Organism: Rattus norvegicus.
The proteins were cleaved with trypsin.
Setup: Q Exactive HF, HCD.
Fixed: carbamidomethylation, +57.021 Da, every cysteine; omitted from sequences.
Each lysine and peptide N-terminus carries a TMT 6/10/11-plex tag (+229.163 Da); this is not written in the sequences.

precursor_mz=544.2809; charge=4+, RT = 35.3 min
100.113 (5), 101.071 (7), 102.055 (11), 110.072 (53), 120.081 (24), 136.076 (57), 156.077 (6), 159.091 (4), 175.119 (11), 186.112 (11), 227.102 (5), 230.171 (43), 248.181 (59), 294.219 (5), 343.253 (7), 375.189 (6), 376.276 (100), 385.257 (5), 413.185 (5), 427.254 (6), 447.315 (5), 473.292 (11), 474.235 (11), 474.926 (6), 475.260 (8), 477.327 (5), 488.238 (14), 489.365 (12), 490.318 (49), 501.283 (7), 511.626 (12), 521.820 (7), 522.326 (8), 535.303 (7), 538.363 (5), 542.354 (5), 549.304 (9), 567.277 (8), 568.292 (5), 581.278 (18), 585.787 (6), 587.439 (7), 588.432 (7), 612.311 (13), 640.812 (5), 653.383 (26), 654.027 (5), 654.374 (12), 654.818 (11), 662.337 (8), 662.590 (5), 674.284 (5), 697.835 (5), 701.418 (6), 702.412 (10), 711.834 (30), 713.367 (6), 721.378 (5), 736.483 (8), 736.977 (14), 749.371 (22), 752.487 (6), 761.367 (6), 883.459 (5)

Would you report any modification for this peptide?
No, none to report.

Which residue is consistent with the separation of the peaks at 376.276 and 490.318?
A difference of 114.042 is observed; it matches asparagine (N), residue mass 114.043.

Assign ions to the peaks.
immonium E at 102.055, immonium H at 110.072, immonium F at 120.081, immonium Y at 136.076, immonium W at 159.091, int. PE at 227.102, intact tag at 230.171, b4(2+) at 375.189, y1 at 376.276, int. PEW at 413.185, y2-NH3 at 473.292, b2 at 475.260, b6(2+) at 488.238, y2 at 490.318, b7(2+) at 581.278, b3 at 612.311, y3 at 653.383, b8(2+) at 654.818, b9(2+) at 711.834, y9(2+) at 713.367, a4 at 721.378, b4 at 749.371, b10(2+) at 761.367

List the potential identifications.
MNHHPEWFNVYNK [0.99]